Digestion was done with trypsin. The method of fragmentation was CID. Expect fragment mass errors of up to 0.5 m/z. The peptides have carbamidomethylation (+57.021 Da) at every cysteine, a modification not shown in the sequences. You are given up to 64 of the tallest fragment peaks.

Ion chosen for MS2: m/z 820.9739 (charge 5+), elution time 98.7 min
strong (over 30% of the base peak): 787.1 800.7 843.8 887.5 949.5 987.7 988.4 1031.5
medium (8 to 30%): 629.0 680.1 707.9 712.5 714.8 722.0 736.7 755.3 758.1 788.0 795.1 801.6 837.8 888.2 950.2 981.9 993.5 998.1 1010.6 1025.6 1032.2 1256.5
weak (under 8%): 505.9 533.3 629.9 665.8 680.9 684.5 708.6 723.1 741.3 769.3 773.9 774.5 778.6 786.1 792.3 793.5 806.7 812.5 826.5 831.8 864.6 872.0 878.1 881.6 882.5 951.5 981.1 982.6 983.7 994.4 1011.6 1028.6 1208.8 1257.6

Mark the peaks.
| m/z | ion |
|---|---|
| 629.0 | b12++ |
| 680.1 | y13++ |
| 684.5 | y5+ |
| 714.8 | y20+++ |
| 722.0 | b13++ |
| 755.3 | y6+ |
| 800.7 | y22+++ |
| 826.5 | y7+ |
| 887.5 | y24+++ |
| 950.2 | y18++ |
| 987.7 | y26+++ |
| 993.5 | b10-NH3+ |
| 994.4 | b10-NH3+ iso1 |
| 1010.6 | b10+ or y9-H2O+ |
| 1028.6 | y9+ |
| 1031.5 | y27+++ |
| 1256.5 | b12+ |

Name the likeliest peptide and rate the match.
IGETHEGASQMDWMEQEQDRGITITSAATTAAWEGHR
Conf.: confident, 99%

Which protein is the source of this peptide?
Elongation factor G (fusA, A6QEJ9), residues 40 to 76.

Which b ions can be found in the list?
b12 and b13.